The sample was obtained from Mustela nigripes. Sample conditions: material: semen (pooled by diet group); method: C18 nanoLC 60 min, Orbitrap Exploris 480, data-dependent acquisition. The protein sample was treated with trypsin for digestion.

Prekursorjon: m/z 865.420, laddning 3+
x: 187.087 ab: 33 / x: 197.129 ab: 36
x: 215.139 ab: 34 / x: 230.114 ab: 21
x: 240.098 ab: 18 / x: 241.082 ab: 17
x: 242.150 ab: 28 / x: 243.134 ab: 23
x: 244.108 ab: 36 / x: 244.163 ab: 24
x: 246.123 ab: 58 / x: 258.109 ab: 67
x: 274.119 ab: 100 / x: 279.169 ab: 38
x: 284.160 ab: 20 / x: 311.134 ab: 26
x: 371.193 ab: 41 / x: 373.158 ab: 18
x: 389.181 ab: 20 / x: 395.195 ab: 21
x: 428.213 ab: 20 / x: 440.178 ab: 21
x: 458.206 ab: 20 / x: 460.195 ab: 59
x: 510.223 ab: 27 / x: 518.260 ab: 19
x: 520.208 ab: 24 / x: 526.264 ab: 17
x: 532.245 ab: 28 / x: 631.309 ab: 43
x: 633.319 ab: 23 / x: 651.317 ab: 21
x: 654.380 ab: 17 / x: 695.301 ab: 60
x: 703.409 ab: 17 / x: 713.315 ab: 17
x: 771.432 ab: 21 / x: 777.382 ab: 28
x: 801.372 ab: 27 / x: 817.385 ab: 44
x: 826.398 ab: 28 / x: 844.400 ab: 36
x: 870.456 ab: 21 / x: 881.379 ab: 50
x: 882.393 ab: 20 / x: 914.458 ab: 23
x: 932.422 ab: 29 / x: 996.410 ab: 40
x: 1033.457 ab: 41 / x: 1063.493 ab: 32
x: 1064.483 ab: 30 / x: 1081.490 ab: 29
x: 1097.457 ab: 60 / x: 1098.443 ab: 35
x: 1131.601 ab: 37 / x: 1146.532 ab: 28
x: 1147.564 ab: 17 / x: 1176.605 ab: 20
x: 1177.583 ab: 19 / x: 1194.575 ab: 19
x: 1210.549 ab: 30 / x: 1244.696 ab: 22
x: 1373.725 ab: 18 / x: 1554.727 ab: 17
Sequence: SWWVGDIPVSGSLLTDWGQDTM(+15.99)K (high)
Monoisotopic mass: 2593.2159 Da
Bonds covered: 11 of 22
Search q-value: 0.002
Order not shown by the fragments: S1-W2, V4-I7, P8-V9, S10-L13, G18-Q19, T21-K23
Labelled peaks:
x: 187.087 ab: 33 assignment: ? / x: 197.129 ab: 36 assignment: ?
x: 215.139 ab: 34 assignment: ? / x: 230.114 ab: 21 assignment: ?
x: 240.098 ab: 18 assignment: ? / x: 241.082 ab: 17 assignment: ?
x: 242.150 ab: 28 assignment: ? / x: 243.134 ab: 23 assignment: ?
x: 244.108 ab: 36 assignment: ? / x: 244.163 ab: 24 assignment: ?
x: 246.123 ab: 58 assignment: a2+ / x: 258.109 ab: 67 assignment: ?
x: 274.119 ab: 100 assignment: b2+ / x: 279.169 ab: 38 assignment: ?
x: 284.160 ab: 20 assignment: PVS internal / x: 311.134 ab: 26 assignment: y5-NH3++
x: 371.193 ab: 41 assignment: ? / x: 373.158 ab: 18 assignment: ?
x: 389.181 ab: 20 assignment: ? / x: 395.195 ab: 21 assignment: y3+
x: 428.213 ab: 20 assignment: PVSGS internal / x: 440.178 ab: 21 assignment: ?
x: 458.206 ab: 20 assignment: WVGD internal / x: 460.195 ab: 59 assignment: b3+
x: 510.223 ab: 27 assignment: y4+ / x: 518.260 ab: 19 assignment: ?
x: 520.208 ab: 24 assignment: ? / x: 526.264 ab: 17 assignment: ?
x: 532.245 ab: 28 assignment: ? / x: 631.309 ab: 43 assignment: y6-CH4SO+
x: 633.319 ab: 23 assignment: ? / x: 651.317 ab: 21 assignment: ?
x: 654.380 ab: 17 assignment: ? / x: 695.301 ab: 60 assignment: y6+
x: 703.409 ab: 17 assignment: ? / x: 713.315 ab: 17 assignment: b6-H2O+
x: 771.432 ab: 21 assignment: ? / x: 777.382 ab: 28 assignment: ?
x: 801.372 ab: 27 assignment: ? / x: 817.385 ab: 44 assignment: y7-CH4SO+
x: 826.398 ab: 28 assignment: b7-H2O+ / x: 844.400 ab: 36 assignment: b7+
x: 870.456 ab: 21 assignment: ? / x: 881.379 ab: 50 assignment: y7+
x: 882.393 ab: 20 assignment: ? / x: 914.458 ab: 23 assignment: ?
x: 932.422 ab: 29 assignment: ? / x: 996.410 ab: 40 assignment: y8+
x: 1033.457 ab: 41 assignment: y9-CH4SO+ / x: 1063.493 ab: 32 assignment: ?
x: 1064.483 ab: 30 assignment: ? / x: 1081.490 ab: 29 assignment: ?
x: 1097.457 ab: 60 assignment: y9+ / x: 1098.443 ab: 35 assignment: ?
x: 1131.601 ab: 37 assignment: ? / x: 1146.532 ab: 28 assignment: ?
x: 1147.564 ab: 17 assignment: ? / x: 1176.605 ab: 20 assignment: ?
x: 1177.583 ab: 19 assignment: ? / x: 1194.575 ab: 19 assignment: ?
x: 1210.549 ab: 30 assignment: y10+ / x: 1244.696 ab: 22 assignment: ?
x: 1373.725 ab: 18 assignment: ? / x: 1554.727 ab: 17 assignment: y14+